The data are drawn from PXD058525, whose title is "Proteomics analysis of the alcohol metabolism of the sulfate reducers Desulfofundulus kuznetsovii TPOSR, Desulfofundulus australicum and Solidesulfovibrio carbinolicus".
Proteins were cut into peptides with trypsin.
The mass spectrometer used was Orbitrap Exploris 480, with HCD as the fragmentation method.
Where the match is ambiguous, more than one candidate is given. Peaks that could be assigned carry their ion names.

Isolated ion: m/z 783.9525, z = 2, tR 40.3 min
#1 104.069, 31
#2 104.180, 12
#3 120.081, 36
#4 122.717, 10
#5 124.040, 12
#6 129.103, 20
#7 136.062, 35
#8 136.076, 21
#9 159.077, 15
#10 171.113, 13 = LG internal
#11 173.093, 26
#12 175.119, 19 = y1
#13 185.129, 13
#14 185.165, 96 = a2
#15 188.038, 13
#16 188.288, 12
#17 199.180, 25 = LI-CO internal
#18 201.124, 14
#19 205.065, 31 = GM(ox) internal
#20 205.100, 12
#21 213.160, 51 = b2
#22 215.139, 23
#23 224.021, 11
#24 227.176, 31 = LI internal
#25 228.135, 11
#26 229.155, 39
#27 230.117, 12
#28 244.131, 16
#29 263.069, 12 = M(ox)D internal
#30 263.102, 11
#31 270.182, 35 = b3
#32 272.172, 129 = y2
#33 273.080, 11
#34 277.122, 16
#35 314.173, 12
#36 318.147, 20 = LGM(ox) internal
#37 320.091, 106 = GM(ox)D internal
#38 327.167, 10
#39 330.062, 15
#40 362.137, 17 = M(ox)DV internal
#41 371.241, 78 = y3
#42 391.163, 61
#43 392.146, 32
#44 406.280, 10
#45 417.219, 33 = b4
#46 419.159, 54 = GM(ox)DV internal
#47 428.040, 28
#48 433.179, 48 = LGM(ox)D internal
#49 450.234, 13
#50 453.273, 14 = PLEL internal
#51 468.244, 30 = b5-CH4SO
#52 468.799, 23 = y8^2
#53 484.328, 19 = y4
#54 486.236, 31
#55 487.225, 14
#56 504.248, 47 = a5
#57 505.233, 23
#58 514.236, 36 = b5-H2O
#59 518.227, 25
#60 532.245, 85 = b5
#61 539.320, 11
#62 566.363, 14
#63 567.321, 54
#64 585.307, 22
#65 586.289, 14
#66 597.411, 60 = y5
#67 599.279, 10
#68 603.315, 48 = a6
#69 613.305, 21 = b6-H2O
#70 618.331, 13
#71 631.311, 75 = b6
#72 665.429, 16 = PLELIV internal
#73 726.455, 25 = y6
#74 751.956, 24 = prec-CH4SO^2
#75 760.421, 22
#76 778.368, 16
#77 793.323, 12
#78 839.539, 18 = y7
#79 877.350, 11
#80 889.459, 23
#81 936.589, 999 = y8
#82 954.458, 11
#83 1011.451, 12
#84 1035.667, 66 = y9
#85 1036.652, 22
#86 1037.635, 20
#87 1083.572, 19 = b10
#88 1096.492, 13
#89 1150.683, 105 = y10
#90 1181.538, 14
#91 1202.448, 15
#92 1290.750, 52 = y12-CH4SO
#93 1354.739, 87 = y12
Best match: VLGM(ox)DVPLELIVPR
Reliability: almost certain
Other possibilities: none in contention
Modified residues: oxidation on M4; Calculated mass: 1565.8851 Da; Mass error: +3.4 ppm; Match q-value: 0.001; Order taken from the database: V1-L2